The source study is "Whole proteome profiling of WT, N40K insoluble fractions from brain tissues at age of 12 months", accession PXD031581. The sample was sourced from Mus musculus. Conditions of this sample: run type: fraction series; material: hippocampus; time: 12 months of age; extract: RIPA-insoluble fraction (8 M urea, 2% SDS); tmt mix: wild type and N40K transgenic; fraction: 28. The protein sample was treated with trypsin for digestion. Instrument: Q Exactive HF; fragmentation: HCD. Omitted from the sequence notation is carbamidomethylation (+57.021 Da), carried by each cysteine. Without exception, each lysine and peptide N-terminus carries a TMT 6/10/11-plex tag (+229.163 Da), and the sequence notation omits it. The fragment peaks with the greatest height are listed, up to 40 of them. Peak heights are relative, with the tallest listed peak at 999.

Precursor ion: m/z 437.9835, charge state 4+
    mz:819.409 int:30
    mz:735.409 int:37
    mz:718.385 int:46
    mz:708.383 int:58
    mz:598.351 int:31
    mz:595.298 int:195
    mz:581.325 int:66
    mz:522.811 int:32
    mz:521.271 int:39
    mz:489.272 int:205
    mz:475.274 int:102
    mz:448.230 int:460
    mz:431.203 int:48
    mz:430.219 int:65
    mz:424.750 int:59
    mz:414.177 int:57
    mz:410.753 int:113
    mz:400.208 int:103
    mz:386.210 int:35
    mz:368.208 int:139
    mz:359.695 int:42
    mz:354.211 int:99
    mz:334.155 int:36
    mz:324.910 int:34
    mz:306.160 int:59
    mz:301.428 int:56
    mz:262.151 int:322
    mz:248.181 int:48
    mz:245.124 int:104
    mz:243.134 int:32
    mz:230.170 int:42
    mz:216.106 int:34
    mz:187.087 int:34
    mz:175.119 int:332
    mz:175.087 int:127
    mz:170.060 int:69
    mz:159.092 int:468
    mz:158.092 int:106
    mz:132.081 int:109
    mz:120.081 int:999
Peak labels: 120.081 (immonium F), 159.092 (immonium W), 448.230 (y3+), 175.119 (y1+), 262.151 (y2+), 595.298 (y4+), 158.092 (y1-NH3+), 245.124 (y2-NH3+), 400.208 (b4++), 430.219 (y3-H2O+), 306.160 (int. FW-CO), 708.383 (y5+), 431.203 (y3-NH3+), 230.170 (cleaved tag), 521.271 (b6++), 735.409 (b4-CH4SO+), 334.155 (int. FW), 216.106 (y3-NH3++), 243.134 (int. LE), 598.351 (b3-CH4SO+), 819.409 (y6-H2O+)
Plausible peptides:
* M(ox)REHLELFWSR (confidence 99%)
Modifications: oxidation on M1; Molecular formula: C76[13C]4H122N21[15N]O20S; Calculated mass: 1747.9031 Da; Intensity explained: 71%; Cleavages seen: 6 of 10; Neutral mass: 1747.905 Da